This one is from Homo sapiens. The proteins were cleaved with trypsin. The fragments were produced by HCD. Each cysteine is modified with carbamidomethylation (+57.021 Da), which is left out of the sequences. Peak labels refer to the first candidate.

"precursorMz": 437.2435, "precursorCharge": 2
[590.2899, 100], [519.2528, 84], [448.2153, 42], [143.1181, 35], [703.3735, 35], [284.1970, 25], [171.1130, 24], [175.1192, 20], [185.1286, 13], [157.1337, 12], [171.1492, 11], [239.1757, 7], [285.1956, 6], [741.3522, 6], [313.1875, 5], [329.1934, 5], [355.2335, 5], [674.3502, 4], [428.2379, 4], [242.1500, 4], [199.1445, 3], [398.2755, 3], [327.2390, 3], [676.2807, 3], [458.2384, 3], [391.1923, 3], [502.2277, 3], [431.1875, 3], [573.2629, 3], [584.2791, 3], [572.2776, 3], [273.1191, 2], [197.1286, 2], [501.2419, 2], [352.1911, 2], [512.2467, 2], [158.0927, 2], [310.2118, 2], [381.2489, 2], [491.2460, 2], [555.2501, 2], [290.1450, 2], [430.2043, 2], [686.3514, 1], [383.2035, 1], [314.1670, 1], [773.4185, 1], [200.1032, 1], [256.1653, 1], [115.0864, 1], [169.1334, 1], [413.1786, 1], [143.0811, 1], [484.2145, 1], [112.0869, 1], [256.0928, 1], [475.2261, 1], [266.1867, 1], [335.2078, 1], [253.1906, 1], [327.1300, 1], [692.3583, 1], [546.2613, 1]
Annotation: y1 +R at 175.1192, y2 +D at 290.1450, y3 +T at 391.1923, y4 +G at 448.2153, y5 +A at 519.2528, y6 +A at 590.2899, y7 +L at 703.3735, y7^2 at 352.1911, b2 +GL at 171.1130, b3 +L at 284.1970, b4 +A at 355.2335, y1-NH3 at 158.0927, y2-NH3 at 273.1191, y4-H2O at 430.2043, y4-NH3 at 431.1875, y5-H2O at 501.2419, y5-NH3 at 502.2277, y6-H2O at 572.2776, y6-NH3 at 573.2629, y7-NH3 at 686.3514, b3-H2O at 266.1867, a2 at 143.1181, a4 at 327.2390, precursor-H2O^2 at 428.2379, int. AA-CO at 115.0864, int. AA at 143.0811, int. LA-CO at 157.1337, int. LA at 185.1286, int. AAG at 200.1032, int. LAA at 256.1653, int. LAAG at 313.1875, immonium R-NH3 at 112.0869
Putative peptide: GLLAAGTDR
Chance of being right: 99%
Mods: none
Molecular formula: C36H64N12O13
Calculated mass: 872.4716 Da
Backbone bonds with an ion: 7 of 8
Source protein: Intraflagellar transport protein 140 homolog (IFT140, Q96RY7)
Taxon: Homo sapiens
Observed mass: 872.472 Da
Stretches of unproven order: G1-L2